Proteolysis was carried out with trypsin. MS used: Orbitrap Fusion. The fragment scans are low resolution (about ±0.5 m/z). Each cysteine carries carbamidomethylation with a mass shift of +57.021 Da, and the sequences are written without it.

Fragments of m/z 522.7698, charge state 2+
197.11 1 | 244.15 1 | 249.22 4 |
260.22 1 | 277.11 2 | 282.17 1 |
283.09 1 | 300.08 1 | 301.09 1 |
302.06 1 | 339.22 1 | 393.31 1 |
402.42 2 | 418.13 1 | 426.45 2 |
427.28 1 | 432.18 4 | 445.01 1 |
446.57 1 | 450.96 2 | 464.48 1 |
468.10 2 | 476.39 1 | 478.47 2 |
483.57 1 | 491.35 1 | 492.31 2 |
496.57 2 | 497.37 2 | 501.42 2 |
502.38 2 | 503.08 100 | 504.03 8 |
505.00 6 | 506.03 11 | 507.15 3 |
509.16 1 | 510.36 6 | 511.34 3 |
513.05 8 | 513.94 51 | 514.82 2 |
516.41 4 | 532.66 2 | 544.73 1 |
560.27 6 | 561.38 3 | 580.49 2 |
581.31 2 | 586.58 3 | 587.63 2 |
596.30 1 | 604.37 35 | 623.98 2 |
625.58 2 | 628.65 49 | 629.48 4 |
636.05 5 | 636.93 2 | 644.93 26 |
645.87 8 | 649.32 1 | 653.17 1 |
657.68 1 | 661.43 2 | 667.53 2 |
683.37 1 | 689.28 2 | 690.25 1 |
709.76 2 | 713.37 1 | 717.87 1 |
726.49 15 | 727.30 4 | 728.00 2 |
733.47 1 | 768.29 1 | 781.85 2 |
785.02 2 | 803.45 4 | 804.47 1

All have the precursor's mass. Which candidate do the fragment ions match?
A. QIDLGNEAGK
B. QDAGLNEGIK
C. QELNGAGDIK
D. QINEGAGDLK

D.

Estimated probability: 99%
Fragment assignments:
432.18 y4
468.10 b4-NH3
503.08 y5
504.03 y5 iso1
513.94 precursor-H2O++
560.27 y6
561.38 y6 iso1
689.28 y7
690.25 y7 iso1
803.45 y8
804.47 y8 iso1